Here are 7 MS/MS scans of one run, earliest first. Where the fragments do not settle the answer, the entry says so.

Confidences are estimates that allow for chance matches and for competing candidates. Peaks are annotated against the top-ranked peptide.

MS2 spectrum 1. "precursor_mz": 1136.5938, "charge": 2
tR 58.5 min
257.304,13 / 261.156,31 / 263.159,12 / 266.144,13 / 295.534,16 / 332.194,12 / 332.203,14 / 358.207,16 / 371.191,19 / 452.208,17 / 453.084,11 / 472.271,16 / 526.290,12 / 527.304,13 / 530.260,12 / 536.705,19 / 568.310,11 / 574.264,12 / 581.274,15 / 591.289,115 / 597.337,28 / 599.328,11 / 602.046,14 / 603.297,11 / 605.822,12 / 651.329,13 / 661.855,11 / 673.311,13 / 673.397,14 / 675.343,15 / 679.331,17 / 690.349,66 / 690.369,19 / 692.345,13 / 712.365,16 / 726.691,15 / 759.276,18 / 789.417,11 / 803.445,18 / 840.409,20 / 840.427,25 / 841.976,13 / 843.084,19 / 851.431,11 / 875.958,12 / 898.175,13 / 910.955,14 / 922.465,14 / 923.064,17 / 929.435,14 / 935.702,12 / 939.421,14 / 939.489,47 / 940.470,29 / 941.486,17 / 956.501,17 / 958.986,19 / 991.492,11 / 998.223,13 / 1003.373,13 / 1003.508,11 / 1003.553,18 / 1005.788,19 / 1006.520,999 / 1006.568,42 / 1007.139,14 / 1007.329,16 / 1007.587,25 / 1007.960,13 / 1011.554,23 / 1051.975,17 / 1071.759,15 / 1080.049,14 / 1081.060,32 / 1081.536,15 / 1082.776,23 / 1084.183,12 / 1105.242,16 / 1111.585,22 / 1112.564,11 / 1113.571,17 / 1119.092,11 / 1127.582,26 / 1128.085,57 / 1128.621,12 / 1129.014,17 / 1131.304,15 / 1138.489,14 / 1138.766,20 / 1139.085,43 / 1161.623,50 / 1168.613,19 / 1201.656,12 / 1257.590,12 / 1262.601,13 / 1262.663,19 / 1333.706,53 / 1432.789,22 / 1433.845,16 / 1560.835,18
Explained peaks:
y3: 332.194
y5: 591.289
y6: 690.369
y7: 803.445
y9: 1003.553
y11: 1161.623
y12: 1262.663
y13: 1333.706
y14: 1432.789
y15: 1560.835
y20(2+): 1006.520
y21(2+): 1080.049
b2: 261.156
b3: 358.207
b6: 597.337
b7: 712.365
b8: 840.427
b9: 939.489
b11: 1111.585
b12: 1168.613
y5-17: 574.264
b9-17: 922.465
precursor-18(2+): 1127.582
precursor-17(2+): 1128.085
int PPAAD: 452.208
Putative peptide: IFPPAADQVATGTVTIVC(cam)VANK
Reliability: very high

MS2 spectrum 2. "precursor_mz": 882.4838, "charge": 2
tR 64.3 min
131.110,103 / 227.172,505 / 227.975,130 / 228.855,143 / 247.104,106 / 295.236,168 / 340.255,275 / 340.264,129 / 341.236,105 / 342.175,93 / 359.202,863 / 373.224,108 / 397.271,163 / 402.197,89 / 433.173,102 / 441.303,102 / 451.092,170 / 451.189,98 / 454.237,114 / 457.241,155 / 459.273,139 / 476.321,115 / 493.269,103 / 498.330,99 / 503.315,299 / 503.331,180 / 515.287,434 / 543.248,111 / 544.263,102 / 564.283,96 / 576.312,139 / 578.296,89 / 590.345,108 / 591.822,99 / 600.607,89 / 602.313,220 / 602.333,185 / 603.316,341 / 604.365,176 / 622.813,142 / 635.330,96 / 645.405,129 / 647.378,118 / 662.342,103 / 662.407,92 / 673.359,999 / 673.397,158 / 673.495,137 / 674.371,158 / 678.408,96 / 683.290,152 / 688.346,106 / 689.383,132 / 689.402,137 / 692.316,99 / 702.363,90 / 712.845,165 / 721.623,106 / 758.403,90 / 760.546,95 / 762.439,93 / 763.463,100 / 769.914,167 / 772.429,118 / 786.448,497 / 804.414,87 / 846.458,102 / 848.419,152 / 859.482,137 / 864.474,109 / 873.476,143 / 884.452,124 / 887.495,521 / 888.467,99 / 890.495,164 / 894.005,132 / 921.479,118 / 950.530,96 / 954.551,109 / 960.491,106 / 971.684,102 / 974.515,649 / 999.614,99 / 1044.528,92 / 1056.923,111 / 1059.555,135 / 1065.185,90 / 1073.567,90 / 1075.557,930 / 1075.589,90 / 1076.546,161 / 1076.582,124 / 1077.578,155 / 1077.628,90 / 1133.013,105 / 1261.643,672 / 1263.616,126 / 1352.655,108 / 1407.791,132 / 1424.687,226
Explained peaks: none
Putative peptide: not identified

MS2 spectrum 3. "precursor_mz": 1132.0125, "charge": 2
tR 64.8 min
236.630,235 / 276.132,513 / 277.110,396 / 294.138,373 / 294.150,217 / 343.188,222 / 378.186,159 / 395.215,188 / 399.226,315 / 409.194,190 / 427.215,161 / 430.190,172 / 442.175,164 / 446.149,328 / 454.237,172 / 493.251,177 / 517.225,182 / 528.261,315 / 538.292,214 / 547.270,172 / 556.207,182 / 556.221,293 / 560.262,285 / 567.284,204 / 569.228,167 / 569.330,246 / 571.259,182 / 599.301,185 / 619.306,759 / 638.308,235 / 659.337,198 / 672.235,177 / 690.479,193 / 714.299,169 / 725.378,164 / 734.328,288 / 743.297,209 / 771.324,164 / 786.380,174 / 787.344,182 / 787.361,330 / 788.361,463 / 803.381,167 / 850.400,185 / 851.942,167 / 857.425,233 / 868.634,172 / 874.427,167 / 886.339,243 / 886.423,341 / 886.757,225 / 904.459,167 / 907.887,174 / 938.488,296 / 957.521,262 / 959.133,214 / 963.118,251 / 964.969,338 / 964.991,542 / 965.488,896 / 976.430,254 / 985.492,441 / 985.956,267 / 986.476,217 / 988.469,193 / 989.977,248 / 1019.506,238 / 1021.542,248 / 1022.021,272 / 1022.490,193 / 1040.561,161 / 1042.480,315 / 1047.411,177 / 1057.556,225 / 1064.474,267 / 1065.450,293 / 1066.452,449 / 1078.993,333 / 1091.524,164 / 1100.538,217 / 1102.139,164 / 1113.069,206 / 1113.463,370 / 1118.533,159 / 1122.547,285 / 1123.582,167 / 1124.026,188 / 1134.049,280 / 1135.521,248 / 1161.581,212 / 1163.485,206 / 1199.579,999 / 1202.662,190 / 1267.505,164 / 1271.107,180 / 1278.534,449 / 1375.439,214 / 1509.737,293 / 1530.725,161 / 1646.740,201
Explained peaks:
y2: 294.138
y5: 619.306
y6: 734.328
y11: 1278.534
b4: 427.215
b5: 528.261
b7: 787.361
b8: 886.423
b9: 985.492
b10: 1100.538
b11: 1199.579
y2-18: 276.132
y2-17: 277.110
y9-17: 1047.411
Putative peptide: TPEVTC(cam)VVVDVSQDDPEVQF
Reliability: very high

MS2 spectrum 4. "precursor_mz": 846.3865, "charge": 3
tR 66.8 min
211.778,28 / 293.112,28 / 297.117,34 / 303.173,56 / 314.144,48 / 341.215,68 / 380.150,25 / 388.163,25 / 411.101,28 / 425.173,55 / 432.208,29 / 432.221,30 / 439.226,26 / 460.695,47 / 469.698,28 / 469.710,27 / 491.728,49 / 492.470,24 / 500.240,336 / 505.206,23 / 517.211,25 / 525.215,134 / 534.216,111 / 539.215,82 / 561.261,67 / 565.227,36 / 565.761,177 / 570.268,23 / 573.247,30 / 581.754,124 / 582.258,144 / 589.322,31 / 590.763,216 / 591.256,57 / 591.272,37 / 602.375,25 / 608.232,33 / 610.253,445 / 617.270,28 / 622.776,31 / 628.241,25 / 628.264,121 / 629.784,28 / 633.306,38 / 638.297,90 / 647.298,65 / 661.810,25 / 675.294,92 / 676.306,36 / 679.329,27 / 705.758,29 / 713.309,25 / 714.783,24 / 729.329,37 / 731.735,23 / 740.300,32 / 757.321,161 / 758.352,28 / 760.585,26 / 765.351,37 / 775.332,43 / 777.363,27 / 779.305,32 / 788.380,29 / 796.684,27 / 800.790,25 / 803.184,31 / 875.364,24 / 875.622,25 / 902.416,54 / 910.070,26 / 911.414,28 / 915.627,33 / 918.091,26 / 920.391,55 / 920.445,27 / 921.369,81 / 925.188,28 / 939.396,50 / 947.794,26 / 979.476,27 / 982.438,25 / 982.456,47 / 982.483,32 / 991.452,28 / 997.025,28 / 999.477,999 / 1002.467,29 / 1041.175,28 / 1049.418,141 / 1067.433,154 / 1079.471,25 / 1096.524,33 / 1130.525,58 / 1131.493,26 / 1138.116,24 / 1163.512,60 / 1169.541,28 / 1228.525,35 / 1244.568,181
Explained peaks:
y2: 303.173
y3: 432.221
y4: 561.261
y5: 675.294
y6: 788.380
y7: 902.416
y8: 999.477
y8(2+): 500.240
y9: 1130.525
y9(2+): 565.761
y10: 1244.568
y10(2+): 622.776
y11(2+): 679.329
b5: 628.264
b6: 775.332
b8: 1067.433
y8-17: 982.456
y8-17(2+): 491.728
b2-18: 297.117
b3-18: 425.173
b4-18: 539.215
b5-18: 610.253
b6-18: 757.321
b7-18: 920.391
b7-17: 921.369
b8-18: 1049.418
b9-17: 1163.512
int YE: 293.112
int QNA: 314.144
int ILN: 341.215
int PNLN: 439.226
Putative peptide: (cam)-EQQNAFYEILNMPNLNEEQR
Reliability: low
Other candidates: E(cam)QQNAFYEILNMPNLNEEQR [very low]
The doubt is over which residue is modified.

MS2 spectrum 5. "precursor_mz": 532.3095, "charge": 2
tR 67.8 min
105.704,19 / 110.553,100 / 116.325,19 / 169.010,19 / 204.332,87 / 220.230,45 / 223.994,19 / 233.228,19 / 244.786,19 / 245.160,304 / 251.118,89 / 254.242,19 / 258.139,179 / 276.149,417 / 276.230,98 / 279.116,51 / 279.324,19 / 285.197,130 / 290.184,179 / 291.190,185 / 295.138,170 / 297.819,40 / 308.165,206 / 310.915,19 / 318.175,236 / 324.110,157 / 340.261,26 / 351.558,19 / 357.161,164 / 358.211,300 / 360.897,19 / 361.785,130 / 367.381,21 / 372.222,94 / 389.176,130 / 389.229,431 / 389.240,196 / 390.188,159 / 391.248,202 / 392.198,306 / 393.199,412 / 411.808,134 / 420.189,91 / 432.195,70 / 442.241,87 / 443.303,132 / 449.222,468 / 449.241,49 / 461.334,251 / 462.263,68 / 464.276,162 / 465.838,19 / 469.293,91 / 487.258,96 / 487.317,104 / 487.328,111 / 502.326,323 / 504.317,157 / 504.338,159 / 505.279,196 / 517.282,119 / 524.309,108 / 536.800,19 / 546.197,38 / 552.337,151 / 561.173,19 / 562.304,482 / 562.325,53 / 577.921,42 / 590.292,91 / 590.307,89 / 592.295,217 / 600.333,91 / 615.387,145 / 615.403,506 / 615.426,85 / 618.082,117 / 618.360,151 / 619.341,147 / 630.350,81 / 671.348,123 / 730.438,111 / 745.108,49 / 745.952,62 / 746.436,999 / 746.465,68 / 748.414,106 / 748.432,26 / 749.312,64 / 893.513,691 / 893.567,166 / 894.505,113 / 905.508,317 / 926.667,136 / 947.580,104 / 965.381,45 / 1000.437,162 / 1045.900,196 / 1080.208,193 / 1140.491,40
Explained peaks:
y3: 389.240
y4: 502.326
y5: 615.403
y6: 746.436
y7: 893.513
b2: 318.175
b3: 449.222
b4: 562.304
a2: 290.184
int LLL: 340.261
int FML: 392.198
int FMLL: 505.279
Putative peptide: (cam)-LFMLLLEK
Reliability: high

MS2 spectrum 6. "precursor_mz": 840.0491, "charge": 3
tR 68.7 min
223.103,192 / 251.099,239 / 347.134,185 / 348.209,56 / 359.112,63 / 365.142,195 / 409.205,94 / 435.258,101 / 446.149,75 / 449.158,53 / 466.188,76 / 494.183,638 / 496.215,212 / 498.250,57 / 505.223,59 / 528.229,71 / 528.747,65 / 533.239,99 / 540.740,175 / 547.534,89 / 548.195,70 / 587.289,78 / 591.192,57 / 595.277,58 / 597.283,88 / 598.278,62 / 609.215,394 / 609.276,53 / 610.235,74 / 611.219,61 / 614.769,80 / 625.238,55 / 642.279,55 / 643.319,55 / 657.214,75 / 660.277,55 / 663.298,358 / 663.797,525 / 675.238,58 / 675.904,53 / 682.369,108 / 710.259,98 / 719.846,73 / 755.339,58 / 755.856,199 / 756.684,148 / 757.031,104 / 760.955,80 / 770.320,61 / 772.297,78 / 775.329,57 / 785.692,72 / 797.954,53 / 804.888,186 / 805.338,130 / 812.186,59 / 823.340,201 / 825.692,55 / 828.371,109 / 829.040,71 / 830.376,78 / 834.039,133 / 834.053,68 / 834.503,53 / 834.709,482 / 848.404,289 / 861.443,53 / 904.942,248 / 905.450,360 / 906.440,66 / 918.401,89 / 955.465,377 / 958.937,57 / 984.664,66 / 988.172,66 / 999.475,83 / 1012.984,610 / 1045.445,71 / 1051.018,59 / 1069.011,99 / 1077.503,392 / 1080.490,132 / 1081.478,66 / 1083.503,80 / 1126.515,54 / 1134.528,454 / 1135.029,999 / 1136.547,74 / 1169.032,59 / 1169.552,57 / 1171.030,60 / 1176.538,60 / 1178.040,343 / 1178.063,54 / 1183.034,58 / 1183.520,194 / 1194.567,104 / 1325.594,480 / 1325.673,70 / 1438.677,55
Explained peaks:
y3: 409.205
y6: 918.401
y7(2+): 533.239
y8(2+): 614.769
y9: 1325.594
y9(2+): 663.298
y10: 1438.677
y10(2+): 719.846
y12(2+): 804.888
y13(2+): 848.404
y14(2+): 904.942
y15(2+): 955.465
y16(2+): 1012.984
y17(2+): 1077.503
y18(2+): 1134.528
y18(3+): 756.684
y19(2+): 1178.040
y19(3+): 785.692
b2: 251.099
b3: 365.142
b4: 494.183
b5: 609.215
b6: 710.259
b7: 823.340
b10: 1080.490
y19-18(2+): 1169.032
b3-18: 347.134
b5-18: 591.192
b7-18: 805.338
b11-17: 1176.538
a2: 223.103
a4: 466.188
precursor-18(3+): 834.053
int SNED: 446.149
y9(2+) 13C: 663.797
y14(2+) 13C: 905.450
y18(2+) 13C: 1135.029
Putative peptide: YSNEDTLSVALPYFWEH(cam)FDK
Reliability: low
Other candidates: YSNEDTLSVALPYFWE(cam)HFDK [very low]
The doubt is over which residue is modified.

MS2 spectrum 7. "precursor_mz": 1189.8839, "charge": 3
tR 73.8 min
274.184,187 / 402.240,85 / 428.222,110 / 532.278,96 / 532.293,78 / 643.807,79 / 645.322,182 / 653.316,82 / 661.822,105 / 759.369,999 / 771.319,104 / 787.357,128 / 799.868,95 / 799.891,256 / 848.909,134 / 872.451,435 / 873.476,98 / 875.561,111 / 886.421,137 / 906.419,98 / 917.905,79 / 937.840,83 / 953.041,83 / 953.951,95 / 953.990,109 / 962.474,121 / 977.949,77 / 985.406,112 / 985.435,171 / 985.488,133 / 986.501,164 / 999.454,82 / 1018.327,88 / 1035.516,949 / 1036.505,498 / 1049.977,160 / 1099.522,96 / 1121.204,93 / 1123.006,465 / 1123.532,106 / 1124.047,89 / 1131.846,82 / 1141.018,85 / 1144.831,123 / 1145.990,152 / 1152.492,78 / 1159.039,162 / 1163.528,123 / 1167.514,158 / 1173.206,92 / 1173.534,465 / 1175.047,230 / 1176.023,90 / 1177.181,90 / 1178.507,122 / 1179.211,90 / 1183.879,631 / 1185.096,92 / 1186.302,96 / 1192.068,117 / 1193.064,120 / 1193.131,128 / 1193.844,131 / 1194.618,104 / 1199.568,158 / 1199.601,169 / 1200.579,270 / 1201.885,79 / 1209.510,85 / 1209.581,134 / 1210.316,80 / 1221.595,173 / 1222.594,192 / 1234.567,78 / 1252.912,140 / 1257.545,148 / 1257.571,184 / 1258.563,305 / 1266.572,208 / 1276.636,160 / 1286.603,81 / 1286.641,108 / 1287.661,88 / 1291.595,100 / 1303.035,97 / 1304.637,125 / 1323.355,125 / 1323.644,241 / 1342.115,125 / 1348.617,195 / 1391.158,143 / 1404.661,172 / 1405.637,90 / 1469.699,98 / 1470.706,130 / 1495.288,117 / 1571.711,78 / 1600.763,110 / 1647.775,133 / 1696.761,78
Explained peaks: none
Putative peptide: not identified

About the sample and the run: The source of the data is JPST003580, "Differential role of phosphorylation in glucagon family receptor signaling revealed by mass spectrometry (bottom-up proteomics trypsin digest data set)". The sample was taken from Homo sapiens. The sample: strain: FreeStyle 293-F; material: cells; treatment: GIP (1-42); dose: 1 µM; time: 10 min. Proteins were proteolysed with trypsin.